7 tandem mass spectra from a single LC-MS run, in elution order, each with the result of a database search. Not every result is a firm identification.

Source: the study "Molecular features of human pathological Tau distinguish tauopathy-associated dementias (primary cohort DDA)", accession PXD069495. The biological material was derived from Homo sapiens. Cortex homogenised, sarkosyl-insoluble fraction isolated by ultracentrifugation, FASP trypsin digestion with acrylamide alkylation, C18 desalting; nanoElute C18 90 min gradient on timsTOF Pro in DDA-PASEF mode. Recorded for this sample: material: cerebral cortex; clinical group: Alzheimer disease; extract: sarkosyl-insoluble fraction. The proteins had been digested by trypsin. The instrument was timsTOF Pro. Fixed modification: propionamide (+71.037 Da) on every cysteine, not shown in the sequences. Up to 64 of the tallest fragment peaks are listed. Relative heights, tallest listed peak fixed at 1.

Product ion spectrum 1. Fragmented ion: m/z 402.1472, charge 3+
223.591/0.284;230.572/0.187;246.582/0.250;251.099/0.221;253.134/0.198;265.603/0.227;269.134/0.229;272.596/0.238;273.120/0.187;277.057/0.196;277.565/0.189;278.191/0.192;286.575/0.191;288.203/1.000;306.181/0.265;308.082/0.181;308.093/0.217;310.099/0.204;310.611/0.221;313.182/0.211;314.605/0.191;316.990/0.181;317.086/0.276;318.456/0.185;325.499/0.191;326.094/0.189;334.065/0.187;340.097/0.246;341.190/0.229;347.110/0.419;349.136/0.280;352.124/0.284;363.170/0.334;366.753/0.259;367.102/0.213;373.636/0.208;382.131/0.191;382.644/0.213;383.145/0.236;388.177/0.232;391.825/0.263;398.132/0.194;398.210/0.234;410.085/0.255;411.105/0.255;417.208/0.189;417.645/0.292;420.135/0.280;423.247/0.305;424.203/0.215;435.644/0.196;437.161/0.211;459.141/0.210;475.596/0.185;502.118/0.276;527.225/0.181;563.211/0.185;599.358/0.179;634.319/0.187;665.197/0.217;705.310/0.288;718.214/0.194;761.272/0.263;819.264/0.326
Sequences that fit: no peptide assigned

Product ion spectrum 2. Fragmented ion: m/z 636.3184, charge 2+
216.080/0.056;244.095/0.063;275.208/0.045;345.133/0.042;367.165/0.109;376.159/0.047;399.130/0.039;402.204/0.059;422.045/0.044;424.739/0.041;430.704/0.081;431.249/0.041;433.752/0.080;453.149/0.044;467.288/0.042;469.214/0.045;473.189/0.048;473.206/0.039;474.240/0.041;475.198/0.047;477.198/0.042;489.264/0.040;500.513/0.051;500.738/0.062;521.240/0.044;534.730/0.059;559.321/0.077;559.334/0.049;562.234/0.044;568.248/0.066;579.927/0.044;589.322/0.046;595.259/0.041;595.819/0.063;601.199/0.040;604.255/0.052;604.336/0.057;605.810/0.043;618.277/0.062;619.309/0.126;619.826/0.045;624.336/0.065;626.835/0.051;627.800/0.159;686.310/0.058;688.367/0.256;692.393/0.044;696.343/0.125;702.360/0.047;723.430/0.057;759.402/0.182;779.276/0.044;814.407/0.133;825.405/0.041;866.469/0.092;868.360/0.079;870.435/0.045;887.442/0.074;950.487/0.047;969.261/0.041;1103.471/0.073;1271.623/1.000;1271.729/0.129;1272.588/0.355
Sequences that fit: not identified

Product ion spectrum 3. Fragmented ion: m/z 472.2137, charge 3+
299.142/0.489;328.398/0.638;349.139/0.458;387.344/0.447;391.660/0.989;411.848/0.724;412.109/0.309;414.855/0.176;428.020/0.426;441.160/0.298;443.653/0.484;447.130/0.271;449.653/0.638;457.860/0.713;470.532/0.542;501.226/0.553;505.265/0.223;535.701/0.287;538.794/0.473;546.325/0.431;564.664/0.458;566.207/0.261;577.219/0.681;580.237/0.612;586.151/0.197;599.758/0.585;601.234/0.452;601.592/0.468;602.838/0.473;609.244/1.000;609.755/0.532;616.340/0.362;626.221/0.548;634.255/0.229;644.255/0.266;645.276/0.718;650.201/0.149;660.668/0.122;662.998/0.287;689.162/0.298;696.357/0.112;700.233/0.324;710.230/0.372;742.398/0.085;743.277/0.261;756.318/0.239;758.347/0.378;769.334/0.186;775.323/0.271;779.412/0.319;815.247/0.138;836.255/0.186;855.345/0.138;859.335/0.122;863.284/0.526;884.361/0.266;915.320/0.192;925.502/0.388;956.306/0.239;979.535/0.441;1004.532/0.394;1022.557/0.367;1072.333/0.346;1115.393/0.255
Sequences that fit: unidentified

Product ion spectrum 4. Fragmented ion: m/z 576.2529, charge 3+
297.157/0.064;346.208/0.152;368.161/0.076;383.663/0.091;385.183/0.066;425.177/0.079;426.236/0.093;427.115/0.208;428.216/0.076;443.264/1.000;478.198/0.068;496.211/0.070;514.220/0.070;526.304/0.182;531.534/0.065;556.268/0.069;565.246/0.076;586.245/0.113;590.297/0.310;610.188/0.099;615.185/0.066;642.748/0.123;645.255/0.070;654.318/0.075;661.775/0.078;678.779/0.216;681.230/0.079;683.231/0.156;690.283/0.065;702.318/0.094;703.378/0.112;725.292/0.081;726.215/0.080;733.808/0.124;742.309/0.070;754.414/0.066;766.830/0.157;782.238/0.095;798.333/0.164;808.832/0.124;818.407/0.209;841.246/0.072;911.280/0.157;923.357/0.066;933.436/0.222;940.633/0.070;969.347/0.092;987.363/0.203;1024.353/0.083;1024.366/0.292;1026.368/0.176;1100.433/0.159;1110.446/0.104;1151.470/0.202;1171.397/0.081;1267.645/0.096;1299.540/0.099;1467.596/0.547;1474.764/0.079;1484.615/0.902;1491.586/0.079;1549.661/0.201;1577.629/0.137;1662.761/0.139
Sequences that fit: unassigned

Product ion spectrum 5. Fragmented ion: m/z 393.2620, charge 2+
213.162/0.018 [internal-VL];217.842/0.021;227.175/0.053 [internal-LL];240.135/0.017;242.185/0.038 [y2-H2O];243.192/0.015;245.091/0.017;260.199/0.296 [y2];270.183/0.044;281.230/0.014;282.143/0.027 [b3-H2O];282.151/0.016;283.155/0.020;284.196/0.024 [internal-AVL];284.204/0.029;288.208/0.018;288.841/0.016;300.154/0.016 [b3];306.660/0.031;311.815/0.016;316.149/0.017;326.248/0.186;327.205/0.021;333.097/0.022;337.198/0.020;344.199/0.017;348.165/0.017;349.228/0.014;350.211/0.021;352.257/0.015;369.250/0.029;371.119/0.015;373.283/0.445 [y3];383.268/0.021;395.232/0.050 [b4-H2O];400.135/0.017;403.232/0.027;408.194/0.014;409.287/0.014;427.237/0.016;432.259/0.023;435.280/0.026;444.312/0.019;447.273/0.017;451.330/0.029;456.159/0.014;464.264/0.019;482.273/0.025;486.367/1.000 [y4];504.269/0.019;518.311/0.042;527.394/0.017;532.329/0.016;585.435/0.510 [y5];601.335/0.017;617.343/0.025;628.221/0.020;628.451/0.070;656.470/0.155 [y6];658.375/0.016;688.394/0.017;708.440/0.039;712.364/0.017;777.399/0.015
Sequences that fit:
1. EAVLLLK: 85%
Mods: none
Formula: C37H68N8O10
Species: Homo sapiens
Residues the ladder does not order: L6-K7

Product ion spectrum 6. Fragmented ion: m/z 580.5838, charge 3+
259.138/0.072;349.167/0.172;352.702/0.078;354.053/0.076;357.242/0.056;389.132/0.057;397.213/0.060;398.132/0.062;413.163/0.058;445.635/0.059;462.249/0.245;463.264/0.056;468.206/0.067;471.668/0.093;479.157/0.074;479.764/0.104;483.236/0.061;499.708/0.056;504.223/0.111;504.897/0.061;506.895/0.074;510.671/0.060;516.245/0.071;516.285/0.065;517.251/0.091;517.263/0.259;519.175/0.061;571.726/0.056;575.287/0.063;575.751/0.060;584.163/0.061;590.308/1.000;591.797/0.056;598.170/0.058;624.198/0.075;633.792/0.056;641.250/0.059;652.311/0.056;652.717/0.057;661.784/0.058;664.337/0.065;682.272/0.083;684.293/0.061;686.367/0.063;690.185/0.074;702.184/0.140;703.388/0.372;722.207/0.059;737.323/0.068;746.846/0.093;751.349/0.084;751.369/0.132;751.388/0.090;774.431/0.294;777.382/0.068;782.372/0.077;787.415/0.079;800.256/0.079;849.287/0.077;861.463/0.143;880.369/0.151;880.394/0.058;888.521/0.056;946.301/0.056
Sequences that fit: unidentified

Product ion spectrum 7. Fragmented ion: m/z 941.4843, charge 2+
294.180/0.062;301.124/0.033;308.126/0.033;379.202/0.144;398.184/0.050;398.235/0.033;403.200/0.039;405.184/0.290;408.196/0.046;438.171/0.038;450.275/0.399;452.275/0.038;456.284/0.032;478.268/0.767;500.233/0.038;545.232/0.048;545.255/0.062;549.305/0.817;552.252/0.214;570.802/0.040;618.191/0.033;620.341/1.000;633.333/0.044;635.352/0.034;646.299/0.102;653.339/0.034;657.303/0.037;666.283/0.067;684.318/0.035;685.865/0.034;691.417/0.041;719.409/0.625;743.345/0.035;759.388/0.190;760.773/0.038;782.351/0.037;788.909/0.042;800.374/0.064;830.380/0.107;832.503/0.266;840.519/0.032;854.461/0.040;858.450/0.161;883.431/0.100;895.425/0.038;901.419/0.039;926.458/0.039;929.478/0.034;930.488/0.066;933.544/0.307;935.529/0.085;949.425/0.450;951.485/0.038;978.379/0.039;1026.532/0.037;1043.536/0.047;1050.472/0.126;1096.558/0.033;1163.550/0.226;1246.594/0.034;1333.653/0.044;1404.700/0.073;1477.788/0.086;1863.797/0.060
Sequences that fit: no reliable match